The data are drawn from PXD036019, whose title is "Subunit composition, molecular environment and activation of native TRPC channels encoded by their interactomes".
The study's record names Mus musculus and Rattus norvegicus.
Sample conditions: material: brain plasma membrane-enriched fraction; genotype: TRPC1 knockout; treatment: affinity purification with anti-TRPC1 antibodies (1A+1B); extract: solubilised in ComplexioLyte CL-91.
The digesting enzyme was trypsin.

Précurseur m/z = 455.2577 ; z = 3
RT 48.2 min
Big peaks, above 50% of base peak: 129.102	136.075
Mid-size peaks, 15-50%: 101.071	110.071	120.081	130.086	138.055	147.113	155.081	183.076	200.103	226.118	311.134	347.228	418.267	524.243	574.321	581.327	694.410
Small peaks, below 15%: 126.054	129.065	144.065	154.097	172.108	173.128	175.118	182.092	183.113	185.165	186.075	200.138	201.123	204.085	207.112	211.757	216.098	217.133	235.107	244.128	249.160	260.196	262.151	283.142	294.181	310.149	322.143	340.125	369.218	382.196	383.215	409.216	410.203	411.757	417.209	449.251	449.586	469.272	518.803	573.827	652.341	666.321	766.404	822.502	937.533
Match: QAQVDKLYASLK
Chance of being right: 0.99
Monoisotopic mass: 1362.7507 Da
Matched intensity: 69%
Bonds covered: 10 of 11
Protein: Spectrin beta chain (Sptbn2, Q68FG2)
Protein positions: 1669-1680
Taxon: Mus musculus
Residues the ladder does not order: Q1-A2
Ions assigned: 101.071 = a_1, 129.102 = y_1-H2O, 130.086 = y_1-NH3, 136.075 = immonium Y, 147.113 = y_1, 172.108 = a_2, 182.092 = b_2-H2O, 183.076 = b_2-NH3, 200.103 = b_2, 201.123 = y_4-NH3 2+, 207.112 = int YA-CO, 235.107 = int YA, 244.128 = int DK, 260.196 = y_2, 310.149 = b_3-H2O, 311.134 = b_3-NH3, 322.143 = int YAS, 347.228 = y_3, 383.215 = b_7-H2O 2+, 409.216 = b_4-H2O, 410.203 = b_4-NH3, 411.757 = y_7 2+, 418.267 = y_4, 449.251 = prec-H2O 3+, 449.586 = prec-NH3 3+, 469.272 = y_8 2+, 518.803 = y_9 2+, 524.243 = b_5-H2O, 573.827 = y_10-H2O 2+, 574.321 = y_10-NH3 2+, 581.327 = y_5, 652.341 = b_6-H2O, 694.410 = y_6, 766.404 = b_7-NH3, 822.502 = y_7, 937.533 = y_8